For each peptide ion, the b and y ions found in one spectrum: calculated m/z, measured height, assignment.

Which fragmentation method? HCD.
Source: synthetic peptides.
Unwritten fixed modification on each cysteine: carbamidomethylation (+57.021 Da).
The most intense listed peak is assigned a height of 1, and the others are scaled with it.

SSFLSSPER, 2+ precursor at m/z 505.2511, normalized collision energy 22
175.07|0.10 [b2],175.12|0.01 [y1],322.14|0.34 [b3],401.21|0.11 [y3],418.22|0.29 [y7++],435.22|0.17 [b4]
461.74|0.02 [y8++],488.25|0.26 [y4],522.26|0.05 [b5],575.28|1.00 [y5],688.36|0.42 [y6],835.43|0.20 [y7]

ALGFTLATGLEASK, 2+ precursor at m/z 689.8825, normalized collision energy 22
147.11|0.05 [y1],185.13|0.34 [b2],234.14|0.09 [y2],242.15|0.25 [b3],305.18|0.12 [y3],389.22|0.29 [b4]
434.22|0.13 [y4],445.25|0.03 [y9++],490.27|0.32 [b5],495.78|0.04 [y10++],547.31|0.07 [y5],569.31|0.10 [y11++]
597.82|0.16 [y12++],603.35|0.29 [b6],604.33|0.44 [y6],654.36|0.09 [y13++],674.39|0.17 [b7],705.38|0.60 [y7]
775.43|0.11 [b8],776.41|1.00 [y8],832.46|0.03 [b9],889.50|0.65 [y9],945.54|0.05 [b10],990.55|0.98 [y10]
1074.58|0.05 [b11],1137.61|0.11 [y11],1145.62|0.03 [b12],1194.64|0.67 [y12],1232.65|0.02 [b13]

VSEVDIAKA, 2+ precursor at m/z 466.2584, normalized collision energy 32
187.11|0.33 [b2],218.15|0.41 [y2],289.19|0.48 [y3],316.15|0.16 [b3],402.27|0.19 [y4],517.30|0.34 [y5]
616.37|0.32 [y6],745.41|0.41 [y7],832.44|1.00 [y8]

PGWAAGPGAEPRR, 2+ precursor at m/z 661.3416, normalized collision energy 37
155.08|0.35 [b2],175.12|1.00 [y1],341.16|0.58 [b3],412.20|0.53 [b4],420.23|0.17 [y8++],428.27|0.47 [y3]
483.24|0.18 [b5],491.26|0.26 [y10++],540.26|0.12 [b6],584.30|0.19 [y11++],612.82|0.22 [y12++],782.43|0.27 [y7]
839.45|0.39 [y8],910.49|0.29 [y9],981.52|0.32 [y10]

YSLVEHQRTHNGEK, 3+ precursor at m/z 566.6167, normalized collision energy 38
147.11|0.28 [y1],251.10|0.36 [b2],333.18|0.30 [y3],447.22|0.32 [y4],553.78|0.63 [y9++],584.28|0.16 [y5]
618.30|0.55 [y10++],667.83|0.81 [y11++],685.33|0.09 [y6],724.37|0.56 [y12++],767.89|1.00 [y13++],841.43|0.20 [y7]
969.49|0.27 [y8],1106.54|0.21 [y9],1235.59|0.20 [y10]

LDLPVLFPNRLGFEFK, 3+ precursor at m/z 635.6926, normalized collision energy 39
147.11|0.27 [y1],229.12|0.69 [b2],294.18|0.37 [y2],342.20|0.04 [b3],423.22|0.03 [y3],505.77|0.01 [y8++]
538.32|0.02 [b5],554.30|0.45 [y9++],570.29|0.02 [y4],627.31|0.05 [y5],627.84|0.27 [y10++],684.38|0.19 [y11++]
733.91|0.12 [y12++],740.40|0.04 [y6],782.44|0.11 [y13++],798.48|0.01 [b7],838.98|0.01 [y14++],896.50|0.03 [y7]
1010.54|0.06 [y8],1107.59|1.00 [y9],1254.66|0.39 [y10],1367.75|0.33 [y11],1466.82|0.06 [y12],1563.87|0.02 [y13]

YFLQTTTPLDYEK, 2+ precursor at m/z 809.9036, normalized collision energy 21
147.11|0.07 [y1],276.16|0.09 [y2],311.14|1.00 [b2],424.22|0.38 [b3],439.22|0.13 [y3],552.28|0.31 [b4]
554.25|0.09 [y4],598.30|0.13 [y10++],653.33|0.22 [b5],654.84|0.53 [y11++],728.37|0.09 [y12++],754.38|0.09 [b6]
764.38|0.71 [y6],855.42|0.09 [b7],865.43|0.47 [y7],966.48|0.56 [y8],1067.53|0.96 [y9],1180.59|0.02 [b10]
1195.58|0.47 [y10],1308.67|0.36 [y11]

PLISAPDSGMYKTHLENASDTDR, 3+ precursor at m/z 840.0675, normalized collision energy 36
175.12|0.33 [y1],211.14|1.00 [b2],290.15|0.03 [y2],324.23|0.14 [b3],391.19|0.34 [y3],411.26|0.08 [b4]
482.30|0.03 [b5],506.22|0.04 [y4],579.26|0.05 [y10++],593.25|0.08 [y5],629.79|0.02 [y11++],664.29|0.10 [y6]
693.83|0.04 [y12++],775.37|0.09 [y13++],778.33|0.20 [y7],840.89|0.04 [y14++],869.40|0.04 [y15++],907.38|0.30 [y8]
912.91|0.22 [y16++],970.43|0.06 [y17++],1018.95|0.35 [y18++],1020.46|0.36 [y9],1054.47|0.10 [y19++],1097.99|0.12 [y20++]
1154.53|0.08 [y21++],1157.52|0.35 [y10],1211.07|0.02 [y22++],1258.57|0.38 [y11],1386.66|0.16 [y12],1549.72|0.08 [y13]
1737.79|0.02 [y15]